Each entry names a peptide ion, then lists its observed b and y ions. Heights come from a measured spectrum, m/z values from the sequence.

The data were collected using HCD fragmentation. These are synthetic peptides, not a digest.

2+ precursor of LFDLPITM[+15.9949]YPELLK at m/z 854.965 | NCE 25
147.113 50 y1
260.197 80 y2
261.160 120 b2
373.281 30 y3
376.187 999 b3
489.271 180 b4
586.324 40 b5
599.376 120 y5
610.833 549 y10 2+
667.375 130 y11 2+
699.408 30 b6
724.889 10 y12 2+
762.440 80 y6
798.423 20 y13 2+
909.475 60 y7
947.491 20 b8
1010.523 170 y8
1110.554 30 b9
1123.607 60 y9
1220.660 939 y10
1333.744 40 y11
1336.649 10 b11
1448.771 70 y12
1562.818 10 b13

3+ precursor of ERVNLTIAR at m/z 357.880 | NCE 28
175.119 250 y1
180.124 30 y3 2+
230.648 20 y4 2+
246.156 480 y2
250.135 20 b4 2+
286.151 70 b2
306.677 10 b5 2+
357.201 30 b6 2+
359.240 999 y3
385.219 70 b3
460.288 619 y4
499.262 769 b4
573.372 40 y5
612.346 250 b5
713.394 30 b6

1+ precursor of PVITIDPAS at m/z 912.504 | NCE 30
197.128 959 b2
274.140 509 y3
310.213 979 b3
389.167 210 y4
411.260 819 b4
524.344 170 b5
603.298 70 y6
639.371 999 b6
807.461 50 b8

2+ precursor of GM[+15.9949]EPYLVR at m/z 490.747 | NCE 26
175.119 90 y1
205.064 360 b2
274.187 90 y2
324.197 70 y5 2+
334.107 190 b3
387.271 50 y3
462.236 30 y7 2+
550.335 70 y4
647.388 999 y5
707.307 10 b6
776.430 599 y6
806.375 20 b7

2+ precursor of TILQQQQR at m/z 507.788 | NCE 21
175.119 80 y1
215.139 619 b2
303.178 110 y2
328.223 160 b3
344.180 80 y5 2+
400.722 999 y6 2+
431.236 90 y3
456.282 100 b4
457.264 60 y7 2+
559.295 290 y4
687.353 420 y5
800.437 949 y6

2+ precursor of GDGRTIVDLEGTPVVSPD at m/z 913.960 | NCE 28
231.098 999 y2
318.130 519 y3
386.178 10 b4
417.198 40 y4
528.770 20 b10 2+
557.280 20 b11 2+
600.310 30 b6
607.804 40 b12 2+
613.319 240 y6
656.331 60 b13 2+
699.378 80 b7
705.865 70 b14 2+
714.367 10 y7
755.399 40 b15 2+
771.388 10 y8
798.915 50 b16 2+
799.425 20 y15 2+
814.405 120 b8
927.489 70 b9
1056.532 110 b10
1113.553 40 b11
1214.601 370 b12
1410.722 140 b14
1509.791 250 b15
1596.823 190 b16
1597.843 80 y15

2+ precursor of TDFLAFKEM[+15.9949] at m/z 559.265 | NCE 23
166.053 40 y1
217.082 300 b2
295.096 30 y2
364.150 579 b3
423.191 150 y3
451.228 210 y7 2+
477.234 190 b4
548.271 160 b5
570.259 539 y4
641.296 999 y5
695.340 40 b6
754.380 370 y6
901.449 250 y7
952.477 30 b8
1016.476 20 y8

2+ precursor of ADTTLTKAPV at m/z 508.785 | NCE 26
187.071 200 b2
215.139 999 y2
286.176 180 y3
288.119 150 b3
314.705 20 y6 2+
365.229 40 y7 2+
389.167 60 b4
401.719 10 b8 2+
414.271 370 y4
415.753 100 y8 2+
450.245 60 b9 2+
502.251 80 b5
515.319 769 y5
603.298 40 b6
628.403 480 y6
729.451 240 y7
731.393 70 b7
802.430 509 b8
830.498 100 y8
945.525 20 y9

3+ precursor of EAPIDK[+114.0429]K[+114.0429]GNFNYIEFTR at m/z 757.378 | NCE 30
175.119 120 y1
201.087 190 b2
298.140 40 b3
414.716 30 y6 2+
423.235 320 y3
534.278 50 b8 2+
552.278 809 y4
665.362 999 y5
751.873 100 y11 2+
828.425 769 y6
872.942 130 y12 2+
930.455 290 y13 2+
942.468 619 y7
986.997 120 y14 2+
1035.524 440 y15 2+
1089.536 240 y8
1203.579 80 y9
1260.601 250 y10
1502.739 60 y11